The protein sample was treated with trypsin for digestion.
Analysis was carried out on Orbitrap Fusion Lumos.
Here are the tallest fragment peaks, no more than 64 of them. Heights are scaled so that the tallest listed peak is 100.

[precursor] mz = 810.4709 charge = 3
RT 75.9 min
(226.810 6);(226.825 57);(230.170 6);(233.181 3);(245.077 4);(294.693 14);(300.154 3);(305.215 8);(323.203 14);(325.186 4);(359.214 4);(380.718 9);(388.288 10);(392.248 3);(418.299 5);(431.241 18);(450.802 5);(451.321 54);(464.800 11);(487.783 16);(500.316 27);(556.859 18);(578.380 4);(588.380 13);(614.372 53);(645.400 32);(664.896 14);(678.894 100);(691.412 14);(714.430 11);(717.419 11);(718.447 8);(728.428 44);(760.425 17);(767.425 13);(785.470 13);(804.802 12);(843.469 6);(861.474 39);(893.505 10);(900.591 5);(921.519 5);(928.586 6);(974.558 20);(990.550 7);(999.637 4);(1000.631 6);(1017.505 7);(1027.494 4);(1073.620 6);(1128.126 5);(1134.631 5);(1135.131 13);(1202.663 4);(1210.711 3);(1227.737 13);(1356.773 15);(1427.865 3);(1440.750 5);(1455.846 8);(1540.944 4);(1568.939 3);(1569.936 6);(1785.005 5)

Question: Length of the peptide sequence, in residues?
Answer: Its length is 17 residues.

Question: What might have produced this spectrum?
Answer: [TMTpro]-RGSLPIALDEVITDGHK[TMTpro] (very strong, 99%)

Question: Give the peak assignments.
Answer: {"678.89": "b10++", "451.32": "y1", "614.37": "b9++", "728.43": "b11++", "861.47": "y5", "645.40": "y3", "500.32": "b7++", "974.56": "y6", "431.24": "y5++", "556.86": "b8++", "760.43": "y4", "487.78": "y6++", "1356.77": "b10", "294.69": "y2++", "323.20": "y3++", "588.38": "y2", "1227.74": "b9", "804.80": "p-NH3+++", "464.80": "b6++", "380.72": "y4++", "305.22": "cleaved tag", "1455.85": "b11", "718.45": "b4", "1569.94": "b12 13C", "843.47": "y5-H2O", "928.59": "b6", "1073.62": "y7", "1785.01": "b14", "900.59": "a6", "921.52": "b15++", "245.08": "internal DE", "1202.66": "y8", "1540.94": "a12", "1568.94": "b12", "300.15": "internal ALD", "1210.71": "b9-NH3"}